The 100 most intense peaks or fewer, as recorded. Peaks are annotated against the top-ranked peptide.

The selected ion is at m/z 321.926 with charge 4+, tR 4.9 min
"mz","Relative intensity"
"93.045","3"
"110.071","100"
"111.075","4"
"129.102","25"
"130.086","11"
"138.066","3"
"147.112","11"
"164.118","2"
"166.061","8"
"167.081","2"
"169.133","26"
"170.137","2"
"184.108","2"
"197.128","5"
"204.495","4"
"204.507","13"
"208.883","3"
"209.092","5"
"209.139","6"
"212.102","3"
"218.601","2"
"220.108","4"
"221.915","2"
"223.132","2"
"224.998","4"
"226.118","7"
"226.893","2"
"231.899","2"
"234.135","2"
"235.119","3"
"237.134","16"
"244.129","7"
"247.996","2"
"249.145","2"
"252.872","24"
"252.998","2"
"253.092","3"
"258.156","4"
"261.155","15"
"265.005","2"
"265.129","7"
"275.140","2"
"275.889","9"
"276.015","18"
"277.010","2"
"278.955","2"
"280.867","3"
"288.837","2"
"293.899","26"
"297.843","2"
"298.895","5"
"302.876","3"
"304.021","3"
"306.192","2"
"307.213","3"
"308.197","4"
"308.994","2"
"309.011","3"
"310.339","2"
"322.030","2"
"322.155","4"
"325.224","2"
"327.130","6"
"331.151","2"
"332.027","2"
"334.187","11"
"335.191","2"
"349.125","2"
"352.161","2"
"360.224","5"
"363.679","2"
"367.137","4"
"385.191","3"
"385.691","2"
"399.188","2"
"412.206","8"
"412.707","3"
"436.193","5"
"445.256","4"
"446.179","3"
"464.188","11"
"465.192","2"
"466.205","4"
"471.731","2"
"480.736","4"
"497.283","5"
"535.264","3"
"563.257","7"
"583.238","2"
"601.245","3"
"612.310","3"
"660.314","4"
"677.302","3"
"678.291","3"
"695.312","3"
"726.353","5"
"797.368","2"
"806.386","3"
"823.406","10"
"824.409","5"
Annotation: 110.071 (immonium H) | 111.075 (immonium H iso1) | 129.102 (y1-H2O) | 130.086 (y1-NH3) | 147.112 (y1) | 223.132 (b4-NH3++) | 244.129 (y2-NH3) | 249.145 (y4++) | 261.155 (y2) | 275.140 (y7+++) | 307.213 (b3-H2O) | 308.197 (b3-NH3) | 325.224 (b3) | 327.130 (internal PND) | 334.187 (internal PVH) | 335.191 (internal PVH iso1) | 352.161 (internal DHV) | 360.224 (y3) | 363.679 (y6++) | 367.137 (internal NDH) | 412.206 (y7++) | 412.707 (y7++ iso1) | 445.256 (b4-NH3) | 464.188 (internal HPND) | 465.192 (internal HPND iso1) | 466.205 (internal NDHV) | 471.731 (y8-H2O++) | 480.736 (y8++) | 497.283 (y4) | 563.257 (internal PNDHV) | 612.310 (y5) | 660.314 (internal PVHPND) | 677.302 (internal PNDHVN) | 726.353 (y6) | 806.386 (y7-NH3) | 823.406 (y7) | 824.409 (y7 iso1)
Best match: KPVHPNDHVNK, probability 99%
Mods: none
Explained intensity: 50%
Cleavages seen: 8 of 10
Protein: Fumarate hydratase, mitochondrial (Fh, P97807)
Residues: 170-180
Residues whose order the peaks leave open: K1-V3

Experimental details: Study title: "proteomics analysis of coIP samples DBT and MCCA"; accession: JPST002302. The sample comes from Mus musculus. Heart lysates in RIPA buffer immunoprecipitated with anti-DBT, anti-MCCA or IgG on protein G beads; tryptic peptides analysed label-free by nanoLC C18 on Q Exactive HF, positive ESI, data-dependent acquisition. Digestion enzyme: trypsin. Fragmentation = HCD.